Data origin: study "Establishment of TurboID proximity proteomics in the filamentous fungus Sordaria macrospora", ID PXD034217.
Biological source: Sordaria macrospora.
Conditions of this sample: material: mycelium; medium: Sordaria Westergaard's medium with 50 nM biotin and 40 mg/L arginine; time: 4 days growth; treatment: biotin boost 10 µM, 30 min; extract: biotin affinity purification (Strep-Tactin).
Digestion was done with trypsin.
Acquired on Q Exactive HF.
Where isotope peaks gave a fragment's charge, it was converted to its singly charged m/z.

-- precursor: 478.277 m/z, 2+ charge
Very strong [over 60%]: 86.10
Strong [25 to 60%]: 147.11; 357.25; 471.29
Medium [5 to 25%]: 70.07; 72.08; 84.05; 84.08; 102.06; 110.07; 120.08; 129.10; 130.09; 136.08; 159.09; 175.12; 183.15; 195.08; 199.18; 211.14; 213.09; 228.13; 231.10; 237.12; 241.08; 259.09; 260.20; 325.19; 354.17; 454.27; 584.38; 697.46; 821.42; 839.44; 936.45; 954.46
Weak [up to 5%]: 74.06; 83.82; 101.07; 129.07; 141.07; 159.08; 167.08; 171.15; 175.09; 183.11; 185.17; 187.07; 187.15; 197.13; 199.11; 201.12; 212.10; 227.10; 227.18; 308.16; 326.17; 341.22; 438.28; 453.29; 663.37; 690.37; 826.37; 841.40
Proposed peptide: EELLNPIK (confidence 99%)
Matched intensity: 69%; Cleavages seen: 6 of 7; Protein: Inorganic pyrophosphatase (SMACR_00229, A0A8S9A903); Residues: 154-161; Observed mass: 954.539 Da; Order not fixed by the main ion series: none
Peak annotations:
P immonium: 70.07
E-H2O immonium: 84.05
K-NH3 immonium: 84.08
L/I immonium: 86.10
a1: 102.06
y1-H2O: 129.10
y1-NH3: 130.09
y1: 147.11
int(PI-CO): 183.15
int(LL-CO): 199.18
int(PI): 211.14
int(NP): 212.10
int(LL): 227.18
int(LN): 228.13
a2: 231.10
b2-H2O: 241.08
b2: 259.09
y2: 260.20
int(LNP): 325.19
int(LLN): 341.22
b3-H2O: 354.17
y3: 357.25
y4-H2O: 453.29
y4-NH3: 454.27
y4: 471.29
y5: 584.38
y6: 697.46